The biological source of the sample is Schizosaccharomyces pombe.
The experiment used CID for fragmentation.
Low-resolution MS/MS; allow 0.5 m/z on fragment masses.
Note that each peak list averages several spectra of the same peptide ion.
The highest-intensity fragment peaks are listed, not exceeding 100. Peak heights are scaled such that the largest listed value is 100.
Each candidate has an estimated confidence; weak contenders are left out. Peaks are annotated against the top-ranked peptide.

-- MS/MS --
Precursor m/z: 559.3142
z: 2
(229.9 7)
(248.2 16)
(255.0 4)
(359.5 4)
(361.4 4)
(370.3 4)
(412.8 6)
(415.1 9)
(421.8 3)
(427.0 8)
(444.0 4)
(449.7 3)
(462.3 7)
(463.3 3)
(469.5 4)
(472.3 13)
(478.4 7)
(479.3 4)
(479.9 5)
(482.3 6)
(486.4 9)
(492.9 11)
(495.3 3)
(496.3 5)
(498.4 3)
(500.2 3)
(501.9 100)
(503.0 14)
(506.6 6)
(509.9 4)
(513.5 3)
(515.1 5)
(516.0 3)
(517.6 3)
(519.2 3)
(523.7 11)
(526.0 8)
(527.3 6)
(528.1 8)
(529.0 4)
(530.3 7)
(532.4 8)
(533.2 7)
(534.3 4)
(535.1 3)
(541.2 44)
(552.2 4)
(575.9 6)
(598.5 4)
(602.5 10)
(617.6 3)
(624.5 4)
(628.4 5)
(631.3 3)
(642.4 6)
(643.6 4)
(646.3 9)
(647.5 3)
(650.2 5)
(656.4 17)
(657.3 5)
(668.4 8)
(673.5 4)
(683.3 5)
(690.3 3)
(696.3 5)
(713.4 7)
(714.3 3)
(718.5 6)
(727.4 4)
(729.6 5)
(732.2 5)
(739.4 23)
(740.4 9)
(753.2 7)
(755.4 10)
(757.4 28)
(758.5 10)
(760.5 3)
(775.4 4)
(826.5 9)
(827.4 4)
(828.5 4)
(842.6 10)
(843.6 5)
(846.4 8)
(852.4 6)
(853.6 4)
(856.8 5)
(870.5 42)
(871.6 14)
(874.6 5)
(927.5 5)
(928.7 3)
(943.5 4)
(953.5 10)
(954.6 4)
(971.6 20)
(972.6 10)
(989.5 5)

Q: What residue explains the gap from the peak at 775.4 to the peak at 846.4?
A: They sit 71.0 apart, and that matches alanine (A) (residue mass 71.0).

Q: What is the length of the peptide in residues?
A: Length: 10 residues.

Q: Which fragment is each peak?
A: y2 +TK (248.2); y4 +TI (462.3); y6 +AL (646.3); y7 +E (775.4); y8 +A (846.4); y9^2 +R (501.9); b4 (472.3); b6 +AL (656.4); b7 +T (757.4); b8 +I (870.5); b9 +T (971.6); b9^2 (486.4); y9-H2O^2 (492.9); b7-H2O (739.4); b9-H2O (953.5); b6 13C (657.3); b8 13C (871.6); b9 13C (972.6)

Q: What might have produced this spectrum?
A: DRAEALTITK
Posterior probability: 99%

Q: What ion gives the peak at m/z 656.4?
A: m/z 656.4, ion b6, the first 6 residues (DRAEAL), charge 1+.